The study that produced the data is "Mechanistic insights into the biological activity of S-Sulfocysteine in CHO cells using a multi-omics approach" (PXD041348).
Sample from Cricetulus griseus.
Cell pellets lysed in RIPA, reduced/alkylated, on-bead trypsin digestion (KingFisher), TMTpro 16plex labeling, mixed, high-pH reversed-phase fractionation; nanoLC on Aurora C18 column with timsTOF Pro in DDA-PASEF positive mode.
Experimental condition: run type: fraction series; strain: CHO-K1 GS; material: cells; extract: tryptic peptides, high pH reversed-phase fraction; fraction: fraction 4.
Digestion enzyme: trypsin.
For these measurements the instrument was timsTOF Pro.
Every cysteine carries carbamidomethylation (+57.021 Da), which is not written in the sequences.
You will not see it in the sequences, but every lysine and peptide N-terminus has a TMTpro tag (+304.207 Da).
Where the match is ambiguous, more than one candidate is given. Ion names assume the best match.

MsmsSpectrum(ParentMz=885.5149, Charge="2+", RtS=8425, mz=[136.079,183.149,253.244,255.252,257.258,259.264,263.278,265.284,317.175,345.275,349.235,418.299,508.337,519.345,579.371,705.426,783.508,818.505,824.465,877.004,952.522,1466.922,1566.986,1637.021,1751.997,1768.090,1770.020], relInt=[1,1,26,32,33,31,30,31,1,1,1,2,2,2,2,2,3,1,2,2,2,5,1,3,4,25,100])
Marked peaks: y2 +GK 508.337, y3 +A 579.371, y5 +NM 824.465, y6 +Q 952.522, b1 +L 418.299, b2 +T 519.345, b3 +W 705.426, b4 +L 818.505, parent-NH3 2+ 877.004, parent 1770.020
Proposed peptides:
1. LTWLQNMAGK (fairly high)
Molecular formula: C68[13C]14H134N16[15N]4O20S; Explained intensity: 34%; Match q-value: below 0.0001; Neutral mass: 1769.015 Da; Order not shown by the fragments: N6-M7, G9-K10